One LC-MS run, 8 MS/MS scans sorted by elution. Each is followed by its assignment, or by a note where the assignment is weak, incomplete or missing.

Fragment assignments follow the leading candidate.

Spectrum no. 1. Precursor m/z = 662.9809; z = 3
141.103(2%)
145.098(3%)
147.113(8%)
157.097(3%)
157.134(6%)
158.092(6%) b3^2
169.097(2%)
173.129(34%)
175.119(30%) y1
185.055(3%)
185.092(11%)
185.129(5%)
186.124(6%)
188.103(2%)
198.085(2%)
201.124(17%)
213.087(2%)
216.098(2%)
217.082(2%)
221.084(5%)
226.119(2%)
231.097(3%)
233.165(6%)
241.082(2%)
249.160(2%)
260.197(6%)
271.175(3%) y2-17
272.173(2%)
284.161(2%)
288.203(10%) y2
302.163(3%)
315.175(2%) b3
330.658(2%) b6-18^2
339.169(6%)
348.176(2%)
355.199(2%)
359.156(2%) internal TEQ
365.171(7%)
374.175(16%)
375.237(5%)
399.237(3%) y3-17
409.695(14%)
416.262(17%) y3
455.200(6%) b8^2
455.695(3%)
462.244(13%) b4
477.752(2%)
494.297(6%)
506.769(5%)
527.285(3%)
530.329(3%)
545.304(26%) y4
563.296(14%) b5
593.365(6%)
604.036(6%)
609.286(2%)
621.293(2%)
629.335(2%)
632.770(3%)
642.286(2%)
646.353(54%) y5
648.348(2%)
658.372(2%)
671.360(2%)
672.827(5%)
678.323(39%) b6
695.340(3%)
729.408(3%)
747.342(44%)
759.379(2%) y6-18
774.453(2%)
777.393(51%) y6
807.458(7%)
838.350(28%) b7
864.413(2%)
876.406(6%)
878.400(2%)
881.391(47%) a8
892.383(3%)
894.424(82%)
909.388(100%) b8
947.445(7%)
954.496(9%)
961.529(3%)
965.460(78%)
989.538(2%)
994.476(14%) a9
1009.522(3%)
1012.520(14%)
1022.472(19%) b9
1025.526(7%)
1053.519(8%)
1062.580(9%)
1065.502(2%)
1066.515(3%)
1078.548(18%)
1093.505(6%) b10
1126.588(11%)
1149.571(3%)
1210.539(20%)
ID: RGTFTDC[Carbamidomethyl]ALAN[Deamidated]MTEQIR selected as M+2 0.85
Calculated mass: 1983.9142 Da
Source protein: Collagen alpha-2(VI) chain (COL6A2, P12110)
Protein positions: 130-146
Protein's organism: Homo sapiens
Residues the ladder does not order: R1-T3

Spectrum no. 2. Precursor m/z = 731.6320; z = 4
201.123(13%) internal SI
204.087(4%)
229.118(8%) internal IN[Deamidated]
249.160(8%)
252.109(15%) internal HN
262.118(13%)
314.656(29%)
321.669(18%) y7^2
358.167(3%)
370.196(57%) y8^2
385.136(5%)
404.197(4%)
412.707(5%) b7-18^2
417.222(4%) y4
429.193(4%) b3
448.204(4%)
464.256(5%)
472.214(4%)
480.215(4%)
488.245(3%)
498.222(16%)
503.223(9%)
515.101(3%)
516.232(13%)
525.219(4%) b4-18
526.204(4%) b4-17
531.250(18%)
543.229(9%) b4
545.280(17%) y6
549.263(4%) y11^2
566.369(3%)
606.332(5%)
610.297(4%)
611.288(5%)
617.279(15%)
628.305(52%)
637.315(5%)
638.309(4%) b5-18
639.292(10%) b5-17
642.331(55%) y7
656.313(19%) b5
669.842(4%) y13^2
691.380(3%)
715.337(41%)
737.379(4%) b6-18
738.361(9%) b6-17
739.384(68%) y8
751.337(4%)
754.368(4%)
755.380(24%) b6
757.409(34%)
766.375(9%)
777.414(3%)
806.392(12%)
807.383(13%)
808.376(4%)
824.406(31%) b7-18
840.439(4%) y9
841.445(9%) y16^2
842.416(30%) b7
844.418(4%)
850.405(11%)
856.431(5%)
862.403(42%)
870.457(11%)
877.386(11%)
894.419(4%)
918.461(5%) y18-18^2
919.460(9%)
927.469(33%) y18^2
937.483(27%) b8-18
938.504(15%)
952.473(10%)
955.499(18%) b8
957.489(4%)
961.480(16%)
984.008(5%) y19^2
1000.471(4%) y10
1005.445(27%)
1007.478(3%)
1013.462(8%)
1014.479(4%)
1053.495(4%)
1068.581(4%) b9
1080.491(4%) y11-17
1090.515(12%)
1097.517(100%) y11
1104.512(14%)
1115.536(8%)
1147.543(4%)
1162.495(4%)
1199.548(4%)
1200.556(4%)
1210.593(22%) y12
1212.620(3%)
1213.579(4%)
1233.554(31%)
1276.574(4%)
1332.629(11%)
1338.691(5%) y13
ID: QYHNLVSIIN[Deamidated]GETLKLPC[Carbamidomethyl]TPPGAGQGR selected as M+2 0.90
Calculated mass: 2920.4865 Da
Source protein: Matrix-remodeling-associated protein 5 (MXRA5, Q9NR99)
Protein positions: 2642-2668
Protein's organism: Homo sapiens
Residues the ladder does not order: Q1-H3, N10-G11, E12-L14, G22-A23, G24-R27

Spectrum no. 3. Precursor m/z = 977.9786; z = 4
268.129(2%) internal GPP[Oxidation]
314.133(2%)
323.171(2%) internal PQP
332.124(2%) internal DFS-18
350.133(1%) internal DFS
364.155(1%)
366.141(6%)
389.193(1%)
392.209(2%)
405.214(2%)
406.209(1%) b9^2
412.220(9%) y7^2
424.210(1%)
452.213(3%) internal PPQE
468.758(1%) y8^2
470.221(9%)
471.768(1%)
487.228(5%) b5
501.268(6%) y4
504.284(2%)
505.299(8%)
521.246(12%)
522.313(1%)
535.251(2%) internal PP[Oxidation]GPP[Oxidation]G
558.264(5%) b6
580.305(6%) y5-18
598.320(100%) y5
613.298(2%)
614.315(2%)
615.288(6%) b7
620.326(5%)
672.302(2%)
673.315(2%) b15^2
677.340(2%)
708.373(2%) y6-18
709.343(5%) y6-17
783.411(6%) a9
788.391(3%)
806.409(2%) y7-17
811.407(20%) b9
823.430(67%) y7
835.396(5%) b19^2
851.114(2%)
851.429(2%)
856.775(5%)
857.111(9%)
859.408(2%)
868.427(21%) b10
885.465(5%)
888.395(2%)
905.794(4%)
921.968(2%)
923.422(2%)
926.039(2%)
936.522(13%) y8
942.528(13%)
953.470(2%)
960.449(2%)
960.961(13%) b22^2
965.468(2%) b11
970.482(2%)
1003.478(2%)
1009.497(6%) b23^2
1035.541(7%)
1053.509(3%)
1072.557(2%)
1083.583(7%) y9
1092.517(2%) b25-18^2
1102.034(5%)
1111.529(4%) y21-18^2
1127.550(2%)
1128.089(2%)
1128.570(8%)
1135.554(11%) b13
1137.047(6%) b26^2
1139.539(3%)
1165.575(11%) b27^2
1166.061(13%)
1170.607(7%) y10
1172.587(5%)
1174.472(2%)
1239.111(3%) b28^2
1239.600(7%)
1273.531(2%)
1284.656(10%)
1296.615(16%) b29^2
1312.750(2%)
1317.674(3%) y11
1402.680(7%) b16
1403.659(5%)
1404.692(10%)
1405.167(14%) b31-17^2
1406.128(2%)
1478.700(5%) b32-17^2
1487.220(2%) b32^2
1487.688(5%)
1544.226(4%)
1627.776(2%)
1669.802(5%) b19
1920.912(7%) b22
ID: GRTGDAGPVGPP[Oxidation]GPP[Oxidation]GP[Oxidation]PGPPGPPSAGFDFSFLPQPPQEK 0.30 / GRTGDAGPVGPP[Oxidation]GP[Oxidation]PGPP[Oxidation]GPPGPPSAGFDFSFLPQPPQEK 0.30

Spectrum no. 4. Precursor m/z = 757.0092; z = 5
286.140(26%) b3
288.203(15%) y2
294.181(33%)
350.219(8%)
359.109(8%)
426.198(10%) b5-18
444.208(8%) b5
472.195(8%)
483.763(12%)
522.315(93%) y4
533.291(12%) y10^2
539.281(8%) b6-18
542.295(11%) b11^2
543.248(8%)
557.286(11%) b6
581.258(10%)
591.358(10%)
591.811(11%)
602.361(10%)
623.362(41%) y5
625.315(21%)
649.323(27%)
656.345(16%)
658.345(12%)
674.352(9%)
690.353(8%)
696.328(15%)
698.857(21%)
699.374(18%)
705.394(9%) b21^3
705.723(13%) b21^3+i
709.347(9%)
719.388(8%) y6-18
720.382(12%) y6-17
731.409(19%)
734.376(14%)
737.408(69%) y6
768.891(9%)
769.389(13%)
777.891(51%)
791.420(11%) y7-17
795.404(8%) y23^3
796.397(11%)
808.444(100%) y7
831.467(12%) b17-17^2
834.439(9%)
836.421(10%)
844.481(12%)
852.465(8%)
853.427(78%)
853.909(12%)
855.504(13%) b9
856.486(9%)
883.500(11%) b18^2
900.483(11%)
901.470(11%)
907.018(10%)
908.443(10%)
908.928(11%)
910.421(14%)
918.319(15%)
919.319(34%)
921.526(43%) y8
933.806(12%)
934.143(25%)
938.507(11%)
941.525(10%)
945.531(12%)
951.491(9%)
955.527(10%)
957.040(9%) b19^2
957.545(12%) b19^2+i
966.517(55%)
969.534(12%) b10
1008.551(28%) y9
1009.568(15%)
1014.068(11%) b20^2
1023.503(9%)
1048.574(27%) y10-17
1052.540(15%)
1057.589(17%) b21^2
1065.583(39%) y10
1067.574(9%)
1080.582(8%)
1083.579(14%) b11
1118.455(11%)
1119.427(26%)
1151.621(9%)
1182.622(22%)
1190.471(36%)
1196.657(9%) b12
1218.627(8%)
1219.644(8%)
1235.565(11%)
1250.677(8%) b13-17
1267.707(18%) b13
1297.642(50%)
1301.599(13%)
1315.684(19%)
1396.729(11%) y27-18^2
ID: VDAASLKGLNNLAKLGLSFNSISAVDN[Deamidated]GSLANTPHLR selected as M+2 0.85 / VDAASLKGLNNLAKLGLSFNSISAVDNGSLANTPHLR selected as M+3 0.05
Calculated mass: 3778.0014 Da
Source protein: Decorin (DCN, P07585)
Protein positions: 236-272
Protein's organism: Homo sapiens
Residues the ladder does not order: V1-A3, A4-S5, K7-L9, L15-S18, I22-N27, P34-H35, L36-R37

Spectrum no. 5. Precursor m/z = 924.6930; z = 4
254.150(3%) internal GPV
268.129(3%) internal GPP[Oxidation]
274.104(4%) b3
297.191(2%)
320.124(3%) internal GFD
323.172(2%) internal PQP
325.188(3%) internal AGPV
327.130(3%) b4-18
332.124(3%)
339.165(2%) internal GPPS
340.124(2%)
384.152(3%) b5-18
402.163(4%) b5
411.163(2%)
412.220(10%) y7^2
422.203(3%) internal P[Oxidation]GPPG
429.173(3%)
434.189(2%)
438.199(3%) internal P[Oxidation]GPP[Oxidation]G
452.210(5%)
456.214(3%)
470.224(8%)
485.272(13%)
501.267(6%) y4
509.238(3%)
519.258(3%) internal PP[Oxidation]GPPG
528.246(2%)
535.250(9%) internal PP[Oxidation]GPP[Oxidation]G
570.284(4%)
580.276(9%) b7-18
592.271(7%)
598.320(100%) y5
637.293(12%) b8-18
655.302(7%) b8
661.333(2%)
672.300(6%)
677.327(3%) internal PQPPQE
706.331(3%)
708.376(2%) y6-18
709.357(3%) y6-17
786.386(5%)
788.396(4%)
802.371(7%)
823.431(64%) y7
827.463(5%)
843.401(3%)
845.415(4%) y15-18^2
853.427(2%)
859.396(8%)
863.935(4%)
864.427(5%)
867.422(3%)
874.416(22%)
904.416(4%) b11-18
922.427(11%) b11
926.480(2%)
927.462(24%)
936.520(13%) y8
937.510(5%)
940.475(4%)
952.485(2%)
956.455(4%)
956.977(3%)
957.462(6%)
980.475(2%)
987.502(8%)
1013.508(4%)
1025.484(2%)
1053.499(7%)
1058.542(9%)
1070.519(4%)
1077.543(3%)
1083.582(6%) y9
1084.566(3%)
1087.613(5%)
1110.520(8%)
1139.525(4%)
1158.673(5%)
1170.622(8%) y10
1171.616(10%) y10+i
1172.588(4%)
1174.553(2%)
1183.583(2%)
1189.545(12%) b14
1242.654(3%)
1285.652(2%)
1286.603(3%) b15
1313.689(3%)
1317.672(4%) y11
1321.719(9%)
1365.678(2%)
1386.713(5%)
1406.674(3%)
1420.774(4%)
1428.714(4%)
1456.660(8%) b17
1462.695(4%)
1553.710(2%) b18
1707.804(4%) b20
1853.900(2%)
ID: TGDAGPVGPP[Oxidation]GPP[Oxidation]GPP[Oxidation]GPPGPPSAGFDFSFLPQPPQEK 0.35

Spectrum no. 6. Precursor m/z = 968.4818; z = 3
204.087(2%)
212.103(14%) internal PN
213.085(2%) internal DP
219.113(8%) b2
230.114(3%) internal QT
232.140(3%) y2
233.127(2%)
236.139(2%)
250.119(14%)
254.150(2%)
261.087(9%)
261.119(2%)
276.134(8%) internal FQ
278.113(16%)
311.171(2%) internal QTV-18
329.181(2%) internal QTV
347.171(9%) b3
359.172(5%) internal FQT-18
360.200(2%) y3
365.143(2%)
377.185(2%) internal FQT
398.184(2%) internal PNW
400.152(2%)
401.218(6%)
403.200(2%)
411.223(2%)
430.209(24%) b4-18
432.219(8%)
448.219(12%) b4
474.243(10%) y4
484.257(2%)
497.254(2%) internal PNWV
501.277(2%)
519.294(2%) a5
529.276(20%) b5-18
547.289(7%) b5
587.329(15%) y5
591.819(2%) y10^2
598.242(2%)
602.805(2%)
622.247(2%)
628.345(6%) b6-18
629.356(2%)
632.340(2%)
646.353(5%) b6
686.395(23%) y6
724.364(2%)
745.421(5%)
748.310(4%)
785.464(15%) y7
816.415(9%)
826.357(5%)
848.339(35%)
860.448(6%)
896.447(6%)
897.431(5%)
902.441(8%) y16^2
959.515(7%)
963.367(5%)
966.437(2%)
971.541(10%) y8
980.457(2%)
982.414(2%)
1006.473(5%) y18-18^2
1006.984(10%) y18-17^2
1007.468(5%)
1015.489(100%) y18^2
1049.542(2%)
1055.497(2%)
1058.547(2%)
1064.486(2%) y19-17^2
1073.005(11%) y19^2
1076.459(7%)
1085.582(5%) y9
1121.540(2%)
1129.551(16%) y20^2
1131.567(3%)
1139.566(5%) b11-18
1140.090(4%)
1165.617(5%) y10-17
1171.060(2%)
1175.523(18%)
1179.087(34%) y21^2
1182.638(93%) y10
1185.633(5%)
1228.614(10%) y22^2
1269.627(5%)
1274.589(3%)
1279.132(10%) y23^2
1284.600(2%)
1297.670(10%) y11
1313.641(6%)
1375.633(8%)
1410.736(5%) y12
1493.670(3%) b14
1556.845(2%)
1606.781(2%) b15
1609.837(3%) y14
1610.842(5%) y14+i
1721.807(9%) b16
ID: AFQTVVLDPEGDAQIDPNWVVLNQGR plus a sodium ion in place of a proton (+21.982 Da), site not determined 0.90
Source protein: Cartilage oligomeric matrix protein (COMP, P49747)
Protein positions: 533-558
Protein's organism: Homo sapiens

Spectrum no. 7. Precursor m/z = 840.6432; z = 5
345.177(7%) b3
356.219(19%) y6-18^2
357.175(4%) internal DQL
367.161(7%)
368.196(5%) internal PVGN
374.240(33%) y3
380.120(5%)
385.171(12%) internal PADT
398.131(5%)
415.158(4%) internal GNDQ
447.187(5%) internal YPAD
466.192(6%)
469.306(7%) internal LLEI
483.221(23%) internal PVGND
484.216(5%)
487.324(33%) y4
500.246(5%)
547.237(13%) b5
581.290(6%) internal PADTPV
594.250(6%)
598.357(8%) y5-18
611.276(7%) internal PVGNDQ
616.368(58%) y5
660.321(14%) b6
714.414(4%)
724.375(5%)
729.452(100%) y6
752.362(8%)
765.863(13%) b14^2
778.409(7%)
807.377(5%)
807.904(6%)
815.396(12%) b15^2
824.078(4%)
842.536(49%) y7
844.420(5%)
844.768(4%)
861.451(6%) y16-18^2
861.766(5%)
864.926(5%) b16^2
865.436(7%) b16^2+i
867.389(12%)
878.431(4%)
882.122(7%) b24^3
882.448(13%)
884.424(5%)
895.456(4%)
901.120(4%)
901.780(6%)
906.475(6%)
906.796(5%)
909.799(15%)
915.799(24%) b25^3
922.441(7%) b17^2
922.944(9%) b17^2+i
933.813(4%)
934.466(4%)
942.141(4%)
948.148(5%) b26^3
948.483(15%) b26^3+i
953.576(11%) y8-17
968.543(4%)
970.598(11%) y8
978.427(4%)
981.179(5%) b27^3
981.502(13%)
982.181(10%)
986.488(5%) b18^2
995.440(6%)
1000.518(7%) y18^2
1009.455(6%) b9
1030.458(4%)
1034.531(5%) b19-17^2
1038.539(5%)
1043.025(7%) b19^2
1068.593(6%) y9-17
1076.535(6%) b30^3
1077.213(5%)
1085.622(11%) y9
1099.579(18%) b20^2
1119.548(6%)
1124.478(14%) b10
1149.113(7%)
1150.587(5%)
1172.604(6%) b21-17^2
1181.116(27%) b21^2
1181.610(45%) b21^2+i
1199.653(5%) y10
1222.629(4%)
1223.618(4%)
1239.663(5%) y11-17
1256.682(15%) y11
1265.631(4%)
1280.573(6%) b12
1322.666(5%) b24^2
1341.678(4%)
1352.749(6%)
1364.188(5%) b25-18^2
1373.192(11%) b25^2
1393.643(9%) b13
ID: SKESDIM[Oxidation]TTN[Deamidated]GVIHVVDKLLYPADTPVGNDQLLEILNK selected as M+2 0.90
Calculated mass: 4196.1563 Da
Source protein: Periostin (POSTN, Q15063)
Protein positions: 609-646
Protein's organism: Homo sapiens
Residues the ladder does not order: S1-E3, S4-D5, M7-T9, G11-V12, P22-D24, L36-K38

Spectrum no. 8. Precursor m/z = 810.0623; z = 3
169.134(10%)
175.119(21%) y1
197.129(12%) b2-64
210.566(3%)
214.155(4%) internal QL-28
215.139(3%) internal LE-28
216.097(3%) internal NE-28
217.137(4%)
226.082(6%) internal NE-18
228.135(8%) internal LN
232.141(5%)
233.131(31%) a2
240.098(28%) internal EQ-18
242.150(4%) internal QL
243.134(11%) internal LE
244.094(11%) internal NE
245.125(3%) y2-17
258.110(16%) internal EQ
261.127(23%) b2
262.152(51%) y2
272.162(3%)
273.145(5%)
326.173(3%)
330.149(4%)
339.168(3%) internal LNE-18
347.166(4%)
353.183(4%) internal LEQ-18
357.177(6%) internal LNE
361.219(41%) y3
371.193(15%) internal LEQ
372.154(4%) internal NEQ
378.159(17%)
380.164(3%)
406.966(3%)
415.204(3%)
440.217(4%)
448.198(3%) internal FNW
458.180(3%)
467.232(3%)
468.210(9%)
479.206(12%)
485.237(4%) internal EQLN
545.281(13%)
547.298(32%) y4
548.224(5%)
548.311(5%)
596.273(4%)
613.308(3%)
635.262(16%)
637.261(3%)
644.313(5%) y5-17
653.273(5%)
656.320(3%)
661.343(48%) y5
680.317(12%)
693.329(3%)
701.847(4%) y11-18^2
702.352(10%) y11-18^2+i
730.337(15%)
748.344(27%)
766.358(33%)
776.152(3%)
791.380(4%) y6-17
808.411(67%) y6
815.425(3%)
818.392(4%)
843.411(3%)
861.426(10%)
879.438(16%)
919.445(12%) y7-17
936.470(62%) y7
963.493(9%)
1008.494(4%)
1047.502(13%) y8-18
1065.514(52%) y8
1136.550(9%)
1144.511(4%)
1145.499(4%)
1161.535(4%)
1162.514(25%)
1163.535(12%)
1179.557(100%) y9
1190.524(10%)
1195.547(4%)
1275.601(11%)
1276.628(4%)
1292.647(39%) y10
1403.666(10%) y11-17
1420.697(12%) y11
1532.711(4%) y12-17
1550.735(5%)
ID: M[Oxidation]LN[Deamidated]TSSLLEQLNEQFNWVSR selected as M+2 0.70 / M[Oxidation]LNTSSLLEQLNEQFNWVSR selected as M+3 0.10 / M[Oxidation]LNTSSLLEQ[Deamidated]LNEQFNWVSR selected as M+2 0.10
Source protein: Clusterin (CLU, P10909)
Protein positions: 352-371
Protein's organism: Homo sapiens

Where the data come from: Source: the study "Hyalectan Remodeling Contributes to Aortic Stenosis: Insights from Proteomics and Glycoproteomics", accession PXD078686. The sample comes from Homo sapiens. The sample: material: aortic valve leaflet; extract: 4 M guanidine hydrochloride extract (core matrisome), deglycosylated. Peptides were generated by digestion with trypsin. Mass spectrometer: Q Exactive HF. Fragmentation method: HCD.